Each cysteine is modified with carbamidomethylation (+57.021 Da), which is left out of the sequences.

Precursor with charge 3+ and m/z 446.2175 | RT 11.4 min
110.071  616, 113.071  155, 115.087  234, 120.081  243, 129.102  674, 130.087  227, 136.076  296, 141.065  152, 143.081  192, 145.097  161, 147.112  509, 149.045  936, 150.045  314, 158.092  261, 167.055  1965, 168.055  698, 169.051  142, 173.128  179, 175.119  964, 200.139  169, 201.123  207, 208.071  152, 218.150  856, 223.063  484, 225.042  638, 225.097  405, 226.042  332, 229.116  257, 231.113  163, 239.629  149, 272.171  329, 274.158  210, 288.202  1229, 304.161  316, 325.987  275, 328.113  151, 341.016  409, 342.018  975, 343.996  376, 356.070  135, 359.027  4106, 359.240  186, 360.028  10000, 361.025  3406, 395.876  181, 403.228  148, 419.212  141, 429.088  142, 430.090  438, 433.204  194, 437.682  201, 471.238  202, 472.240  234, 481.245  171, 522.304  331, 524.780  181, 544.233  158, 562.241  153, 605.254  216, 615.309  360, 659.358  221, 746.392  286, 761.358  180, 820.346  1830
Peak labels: y1 at 175.12, y2 at 288.20, y3 at 403.23, y5 at 615.31, b2 at 225.10, b4^2 at 239.63, y1-NH3 at 158.09, b4-NH3^2 at 231.11, imm(H) at 110.07
First choice: SHRPPM(ox)PDDLR [probable, 90%]
Chemical formula: C55H89N19O18S; Calculated mass: 1335.6354 Da; Intensity explained: 11%; Bond coverage: 6 of 10; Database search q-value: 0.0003

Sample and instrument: Peptides were generated by digestion with trypsin. Instrument and fragmentation method: Q Exactive, HCD.